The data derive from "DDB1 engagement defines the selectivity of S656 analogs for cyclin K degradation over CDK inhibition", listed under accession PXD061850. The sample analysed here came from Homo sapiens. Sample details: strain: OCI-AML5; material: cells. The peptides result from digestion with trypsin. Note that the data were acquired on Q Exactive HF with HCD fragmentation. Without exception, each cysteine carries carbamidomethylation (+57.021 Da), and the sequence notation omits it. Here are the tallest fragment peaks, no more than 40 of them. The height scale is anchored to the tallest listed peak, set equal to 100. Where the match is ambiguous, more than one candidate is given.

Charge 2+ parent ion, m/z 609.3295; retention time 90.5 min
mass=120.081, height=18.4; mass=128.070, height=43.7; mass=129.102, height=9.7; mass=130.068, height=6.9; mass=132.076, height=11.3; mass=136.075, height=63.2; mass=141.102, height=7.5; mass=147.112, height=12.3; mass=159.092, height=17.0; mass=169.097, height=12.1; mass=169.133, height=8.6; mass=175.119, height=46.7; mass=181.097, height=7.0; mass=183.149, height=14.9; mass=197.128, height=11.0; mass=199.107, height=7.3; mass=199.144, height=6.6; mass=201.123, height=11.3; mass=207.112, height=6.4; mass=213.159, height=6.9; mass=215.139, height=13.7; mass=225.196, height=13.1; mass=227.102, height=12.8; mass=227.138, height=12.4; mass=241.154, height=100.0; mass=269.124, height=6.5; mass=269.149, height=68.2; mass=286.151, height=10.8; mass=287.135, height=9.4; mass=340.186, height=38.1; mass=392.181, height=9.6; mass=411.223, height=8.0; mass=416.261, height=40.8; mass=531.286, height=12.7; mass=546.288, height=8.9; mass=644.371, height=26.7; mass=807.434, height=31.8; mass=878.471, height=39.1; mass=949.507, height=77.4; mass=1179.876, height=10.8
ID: (+26)-LEAAYLDLQR, 85%
Calculated mass: 1216.6452 Da | Matched intensity: 65% | Cleavages seen: 7 of 9 | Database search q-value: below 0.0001
Peaks accounted for: 175.12 is y(1) | 416.26 is y(3) | 531.29 is y(4) | 644.37 is y(5) | 807.43 is y(6) | 878.47 is y(7) | 949.51 is y(8) | 269.15 is b(2) | 340.19 is b(3) | 411.22 is b(4) | 286.15 is y(2)-NH3 | 241.15 is a(2) | 392.18 is int(YLD) | 136.08 is imm Y